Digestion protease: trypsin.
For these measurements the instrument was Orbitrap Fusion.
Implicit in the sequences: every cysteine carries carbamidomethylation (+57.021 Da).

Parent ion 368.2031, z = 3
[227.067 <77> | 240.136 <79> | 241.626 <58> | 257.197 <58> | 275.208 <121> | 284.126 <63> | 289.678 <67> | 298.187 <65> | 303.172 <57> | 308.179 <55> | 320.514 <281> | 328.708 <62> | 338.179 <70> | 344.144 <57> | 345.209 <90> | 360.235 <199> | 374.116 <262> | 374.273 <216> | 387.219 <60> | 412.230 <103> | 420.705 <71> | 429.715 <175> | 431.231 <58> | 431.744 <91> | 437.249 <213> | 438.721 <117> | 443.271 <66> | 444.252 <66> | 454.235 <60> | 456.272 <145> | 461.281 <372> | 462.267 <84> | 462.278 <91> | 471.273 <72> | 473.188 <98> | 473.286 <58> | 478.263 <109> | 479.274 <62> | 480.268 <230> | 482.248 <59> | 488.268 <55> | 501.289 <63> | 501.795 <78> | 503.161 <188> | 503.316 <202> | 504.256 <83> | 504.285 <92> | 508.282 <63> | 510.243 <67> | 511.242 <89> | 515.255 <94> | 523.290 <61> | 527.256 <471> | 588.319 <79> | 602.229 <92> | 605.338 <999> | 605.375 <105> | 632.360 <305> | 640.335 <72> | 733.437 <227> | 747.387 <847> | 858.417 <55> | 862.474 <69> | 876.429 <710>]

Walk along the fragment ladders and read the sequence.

Precursor m/z 368.2031 at 3+ works out to 1101.587 Da neutral mass.

The y-ion series, read from the C-terminus, with a start of 19.018 (water plus a proton):
y2 275.208: +256.190 = a mass that would fit K + K
y3 374.273: +99.065 = V
y4 503.316: +129.043 = E
y5 632.360: +129.044 = E
y6 747.387: +115.027 = D
y7 876.429: +129.042 = E
Between the last y ion and the whole peptide (MH+): 226.17 = a mass that would fit L/I + L/I

The steps fix {226.17}EDEEV{256.190}, where a mass stands for residues that they leave open.

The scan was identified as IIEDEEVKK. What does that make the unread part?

II weighs 226.168, for the gap of 226.17.
KK weighs 256.190, for the gap of 256.190.
Its calculated mass is 1101.592 Da, and the precursor gives 1101.587.

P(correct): 0.99
Explained peaks:
m/z 257.197: y2-H2O
m/z 275.208: y2
m/z 374.116: EDE internal
m/z 374.273: y3
m/z 429.715: y7-H2O²⁺
m/z 438.721: y7²⁺
m/z 473.188: DEEV internal
m/z 503.161: EDEE internal
m/z 503.316: y4
m/z 632.360: y5
m/z 747.387: y6
m/z 858.417: y7-H2O
m/z 876.429: y7